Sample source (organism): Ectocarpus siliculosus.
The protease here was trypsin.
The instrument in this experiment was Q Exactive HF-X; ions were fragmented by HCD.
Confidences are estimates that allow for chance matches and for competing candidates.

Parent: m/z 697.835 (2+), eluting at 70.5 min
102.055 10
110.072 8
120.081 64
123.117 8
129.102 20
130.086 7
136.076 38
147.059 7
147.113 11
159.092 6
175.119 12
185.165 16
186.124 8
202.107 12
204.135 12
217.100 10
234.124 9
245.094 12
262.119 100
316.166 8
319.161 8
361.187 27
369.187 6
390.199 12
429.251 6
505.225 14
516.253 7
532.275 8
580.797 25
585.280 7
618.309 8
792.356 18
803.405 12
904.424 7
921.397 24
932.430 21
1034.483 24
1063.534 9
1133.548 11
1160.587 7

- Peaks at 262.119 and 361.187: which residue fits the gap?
  A gap of 99.068 fits valine (V), residue mass 99.068.

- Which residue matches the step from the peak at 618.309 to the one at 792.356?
  The gap equals 174.047 and corresponds to cysteine (C) with propionamide, which has a residue mass of 174.046.

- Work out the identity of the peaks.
  y1 147.113, y2 204.135, y3 319.161, y4 390.199, y5 505.225, y6 618.309, y7 792.356, y8 921.397, y9 1034.483, y10 1133.548, b2 262.119, b3 361.187, y1-H2O 129.102, y1-NH3 130.086, y2-H2O 186.124, b2-NH3 245.094, a2 234.124, VLEC(+71.04) internal 516.253, imm(E) 102.055, imm(F) 120.081

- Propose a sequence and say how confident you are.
  FNVLEC(+71.04)IDADGK (confidence 0.90)